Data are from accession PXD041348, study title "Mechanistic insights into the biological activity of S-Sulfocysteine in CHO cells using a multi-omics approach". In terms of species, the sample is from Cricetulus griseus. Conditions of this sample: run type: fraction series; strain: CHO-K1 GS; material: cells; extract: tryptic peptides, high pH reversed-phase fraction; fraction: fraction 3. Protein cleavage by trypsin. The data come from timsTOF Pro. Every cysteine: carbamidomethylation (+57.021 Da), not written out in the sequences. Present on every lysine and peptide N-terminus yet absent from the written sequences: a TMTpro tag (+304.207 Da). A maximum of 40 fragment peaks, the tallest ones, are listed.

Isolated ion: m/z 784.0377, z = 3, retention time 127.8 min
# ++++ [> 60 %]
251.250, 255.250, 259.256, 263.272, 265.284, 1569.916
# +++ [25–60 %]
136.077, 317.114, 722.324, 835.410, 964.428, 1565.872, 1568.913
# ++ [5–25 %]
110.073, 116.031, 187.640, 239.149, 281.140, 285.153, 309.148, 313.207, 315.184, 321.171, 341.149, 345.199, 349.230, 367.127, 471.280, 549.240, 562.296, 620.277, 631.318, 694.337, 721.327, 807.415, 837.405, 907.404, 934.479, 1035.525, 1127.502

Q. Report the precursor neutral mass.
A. The m/z less the proton mass (1.00728), all multiplied by 3, is 2349.091 Da.

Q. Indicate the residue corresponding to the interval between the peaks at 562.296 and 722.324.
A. Measured gap 160.028 versus residue mass 160.031: a match to cysteine (C) with carbamidomethylation.

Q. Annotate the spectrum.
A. 136.077 [Imm-Y], 549.240 [y4], 562.296 [b2], 620.277 [y5], 694.337 [a3], 721.327 [y6], 722.324 [b3], 807.415 [a4], 835.410 [b4], 907.404 [y7], 934.479 [b5], 964.428 [y8], 1035.525 [b6]

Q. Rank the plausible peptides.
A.
1. PCCIVTSTYGWTANMER	secure